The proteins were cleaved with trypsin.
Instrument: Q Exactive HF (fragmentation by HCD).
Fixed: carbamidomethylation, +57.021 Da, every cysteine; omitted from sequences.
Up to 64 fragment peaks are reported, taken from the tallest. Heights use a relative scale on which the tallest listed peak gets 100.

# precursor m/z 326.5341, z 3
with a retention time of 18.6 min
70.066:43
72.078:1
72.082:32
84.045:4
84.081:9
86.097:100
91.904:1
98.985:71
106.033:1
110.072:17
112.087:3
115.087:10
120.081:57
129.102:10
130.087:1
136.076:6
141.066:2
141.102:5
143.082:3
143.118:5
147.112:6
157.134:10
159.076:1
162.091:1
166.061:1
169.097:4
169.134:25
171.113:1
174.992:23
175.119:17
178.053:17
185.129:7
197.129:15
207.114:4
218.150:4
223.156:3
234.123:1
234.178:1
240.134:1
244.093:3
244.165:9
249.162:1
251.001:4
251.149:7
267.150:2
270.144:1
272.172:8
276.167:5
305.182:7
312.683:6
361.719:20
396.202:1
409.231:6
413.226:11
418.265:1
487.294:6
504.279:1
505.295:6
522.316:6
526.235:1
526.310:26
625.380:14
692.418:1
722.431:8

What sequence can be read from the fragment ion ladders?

In neutral form, the 3+ precursor at m/z 326.5341 has a mass of 976.580 Da.

y ladder, starting at 19.018 for water plus a proton, read from the C-terminus:
y1 175.119: +156.101 = R
y2 276.167: +101.048 = T
y3 413.226: +137.059 = H
y4 526.310: +113.084 = L/I
y5 625.380: +99.070 = V
y6 722.431: +97.051 = P
From the last y ion up to MH+: 255.16 = a gap that could be R + V

Partial sequence: [255.16 Da]PVLHTR. Each L may be isoleucine.

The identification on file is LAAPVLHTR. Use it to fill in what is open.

Gap 255.16 -> LAA (255.158)
Its calculated mass is 976.582 Da, and the precursor gives 976.580.

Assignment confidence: 0.99
Ion assignments:
70.066  Imm-P
72.082  Imm-V
86.097  Imm-L/I
110.072  Imm-H
112.087  Imm-R-NH3
115.087  int AA-CO
141.102  int AP-CO
143.082  int AA
157.134  a2
169.097  int AP
169.134  int PV-CO
175.119  y1
185.129  b2
197.129  int PV
207.114  y3 2+
223.156  int LH-CO
240.134  int AAP
251.149  int LH
276.167  y2
361.719  y6 2+
396.202  y3-NH3
413.226  y3
526.310  y4
625.380  y5
722.431  y6